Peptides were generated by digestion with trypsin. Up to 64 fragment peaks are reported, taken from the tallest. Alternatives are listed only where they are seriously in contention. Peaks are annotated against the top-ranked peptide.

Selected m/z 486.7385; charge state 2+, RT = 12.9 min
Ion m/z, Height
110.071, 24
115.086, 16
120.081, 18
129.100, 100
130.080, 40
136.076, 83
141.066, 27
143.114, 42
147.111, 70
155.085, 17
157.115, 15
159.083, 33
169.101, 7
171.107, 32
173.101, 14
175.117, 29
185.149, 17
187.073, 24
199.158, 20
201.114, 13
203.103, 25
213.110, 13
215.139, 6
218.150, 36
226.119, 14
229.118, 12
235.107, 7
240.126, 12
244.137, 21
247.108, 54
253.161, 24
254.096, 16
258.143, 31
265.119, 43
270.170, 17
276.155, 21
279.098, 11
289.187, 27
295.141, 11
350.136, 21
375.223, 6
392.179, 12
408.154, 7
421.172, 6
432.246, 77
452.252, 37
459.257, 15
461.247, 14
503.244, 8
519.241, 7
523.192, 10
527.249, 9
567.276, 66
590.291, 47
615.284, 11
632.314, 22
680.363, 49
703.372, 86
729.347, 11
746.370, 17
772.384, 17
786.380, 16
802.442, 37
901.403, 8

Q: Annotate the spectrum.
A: y1 (147.11), y2 (218.15), y3 (289.19), y4 (452.25), y5 (567.28), y6 (680.36), a2 (265.12), DYA internal (350.14), YLD internal (392.18), DYAA internal (421.17), imm Y (136.08)

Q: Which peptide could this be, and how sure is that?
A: EYLDYAAK
Estimated probability: 99%
Close rivals: none found
Looks chimeric with: GLVLENTAR/2 at m/z 486.78, with y1 (175.12), y4 (461.25), y5 (590.29), y6 (703.37), y7 (802.44)